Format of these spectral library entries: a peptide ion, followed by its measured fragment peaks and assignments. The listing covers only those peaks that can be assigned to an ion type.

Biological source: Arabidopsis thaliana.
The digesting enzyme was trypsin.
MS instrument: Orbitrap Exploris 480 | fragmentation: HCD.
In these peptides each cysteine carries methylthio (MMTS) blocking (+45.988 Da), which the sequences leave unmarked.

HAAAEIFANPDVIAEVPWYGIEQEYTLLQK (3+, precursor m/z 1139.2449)
120.081   399 imm(F)
213.087   643 internal PD
256.145   272 internal PW-CO
275.172   153 y2
284.141   328 internal PW
312.157   203 internal PDV
388.257   135 y3
447.202   175 internal PWY
463.230   138 b9++
480.221   179 b5
504.227   178 internal PWYG
569.269   131 b11++
593.305   293 b6
618.805   554 b12++
675.347   348 b13++
740.372   256 b7
811.413   336 b8
925.453   943 b9
1022.551   135 y8
1137.538   365 b11
1151.596   219 y9
1236.602   500 b12
1237.603   501 b12 isotope
1321.703   309 y11
1349.687   154 b13
1350.682   178 b13 isotope
1484.771   147 y12
1485.769   165 y12 isotope
1549.772   172 b15
1648.833   361 b16
1767.893   1000 y14
P(correct): 0.99

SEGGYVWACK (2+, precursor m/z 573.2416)
129.103   76 y1-H2O
130.087   41 y1-NH3
136.076   177 imm(Y)
147.113   99 y1
159.092   80 imm(W)
189.087   1000 a2
199.072   26 b2-H2O
217.083   414 b2
256.094   24 b3-H2O
258.125   47 internal WA
274.104   54 b3
278.115   121 internal GGY
286.156   37 internal VW
296.110   215 y2
357.193   26 internal VWA
367.148   267 y3
377.183   111 internal GGYV
553.227   389 y4
652.296   179 y5
815.362   60 y6
872.381   84 y7
929.403   562 y8
1040.437   27 y9-H2O
P(correct): 0.99

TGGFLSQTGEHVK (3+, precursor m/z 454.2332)
120.081   1000 imm(F)
129.103   98 y1-H2O
130.087   128 y1-NH3
131.082   344 a2
147.113   180 y1
159.077   418 b2
177.103   246 internal GF-CO
198.088   82 b3-H2O
205.098   135 internal GF
216.099   329 b3
237.135   102 internal HV
246.182   108 y2
262.120   291 internal GGF
324.131   128 internal GEH
335.172   241 a4
363.167   180 b4
383.241   194 y3
391.197   112 y7-NH3++
423.199   88 internal GEHV
425.179   147 internal TGEH
443.226   66 y8++
448.258   73 a5
476.251   78 b5
569.305   376 y5
670.354   601 y6
781.386   219 y7-NH3
798.412   120 y7
867.434   136 y8-H2O
868.425   104 y8-NH3
885.445   574 y8
998.529   131 y9
P(correct): 0.99

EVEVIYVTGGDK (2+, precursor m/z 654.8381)
129.103   141 y1-H2O
136.076   298 imm(Y)
147.113   129 y1
201.124   899 a2
211.108   312 b2-H2O
229.119   445 b2
331.126   66 internal TGGD
340.151   342 b3-H2O
342.204   64 internal EVI
358.162   321 b3
376.184   240 y4
376.225   65 internal VIY
439.220   209 b4-H2O
457.230   106 b4
477.232   540 y5
576.300   344 y6
739.363   1000 y7
852.448   827 y8
951.517   266 y9
1062.547   61 y10-H2O
1080.560   376 y10
P(correct): 0.99